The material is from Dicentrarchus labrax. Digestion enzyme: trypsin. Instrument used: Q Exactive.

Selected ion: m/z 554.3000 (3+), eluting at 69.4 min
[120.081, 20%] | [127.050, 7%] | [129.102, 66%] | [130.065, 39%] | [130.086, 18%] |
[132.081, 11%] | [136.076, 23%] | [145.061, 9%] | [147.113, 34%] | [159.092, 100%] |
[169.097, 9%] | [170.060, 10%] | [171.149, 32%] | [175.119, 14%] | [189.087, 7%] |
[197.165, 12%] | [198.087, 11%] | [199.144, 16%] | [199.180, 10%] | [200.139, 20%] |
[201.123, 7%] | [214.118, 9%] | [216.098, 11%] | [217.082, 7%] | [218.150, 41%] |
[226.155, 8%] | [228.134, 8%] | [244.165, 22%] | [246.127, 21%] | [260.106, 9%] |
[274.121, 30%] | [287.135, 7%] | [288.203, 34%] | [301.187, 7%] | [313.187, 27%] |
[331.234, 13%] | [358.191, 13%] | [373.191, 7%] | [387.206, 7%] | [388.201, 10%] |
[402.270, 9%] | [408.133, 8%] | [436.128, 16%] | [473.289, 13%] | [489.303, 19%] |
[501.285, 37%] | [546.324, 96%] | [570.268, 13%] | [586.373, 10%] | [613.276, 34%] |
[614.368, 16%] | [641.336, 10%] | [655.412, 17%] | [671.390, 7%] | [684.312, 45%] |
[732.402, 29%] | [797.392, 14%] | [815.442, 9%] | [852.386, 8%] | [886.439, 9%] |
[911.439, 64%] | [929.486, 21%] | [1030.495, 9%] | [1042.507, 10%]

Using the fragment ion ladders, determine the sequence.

The neutral mass is 1659.878 Da for the 3+ precursor at m/z 554.3000.

The y ions, taken from the C-terminus, build up from water plus a proton (19.018):
y1 147.113: +128.095 = K
y2 218.150: +71.037 = A
y3 331.234: +113.084 = L/I
y4 402.270: +71.036 = A
y5 489.303: +87.033 = S
y6 546.324: +57.021 = G
y7 732.402: +186.078 = W
From the end of the y ladder to the whole peptide (MH+): 928.48 = an unresolved gap

The b ions, taken from the N-terminus, build up from a proton (1.007):
b? 501.285: +500.278 = an unresolved gap
b? 614.368: +113.083 = L/I
b? 671.390: +57.022 = G
b? 815.442: +144.052 = a gap consistent with G + S
b? 929.486: +114.044 = N

Putting the steps together: [500.278]LG[144.052]NWGSALAK. This is not a full sequence. Leu and Ile weigh the same, so both are written L.

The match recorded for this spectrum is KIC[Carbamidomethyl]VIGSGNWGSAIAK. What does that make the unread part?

500.278: KIC[Carbamidomethyl]V, 500.278 by calculation
144.052: SG, 144.053 by calculation
The peptide's calculated mass is 1659.877 Da.

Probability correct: 0.99
Assignments:
y1-H2O	129.102
y1-NH3	130.086
y1	147.113
imm W	159.092
int(GSA-H2O)	198.087
y2-H2O	200.139
y2-NH3	201.123
int(GSA)	216.098
y2	218.150
y3	331.234
y7-NH3 2+	358.191
int(IC[Carbamidomethyl]V)	373.191
y4	402.270
a4	473.289
y5	489.303
b4	501.285
y6	546.324
a5	586.373
b5	614.368
b6	671.390
y7	732.402
b8	815.442
y9-NH3	886.439
b9	929.486
y11-NH3	1030.495
Likely interfering peptide: VVNLASMYGR (2+, m/z 555.29): y1 175.119, b2 199.144, b3 313.187, y5 613.276, y6 684.312, y7 797.392, y8 911.439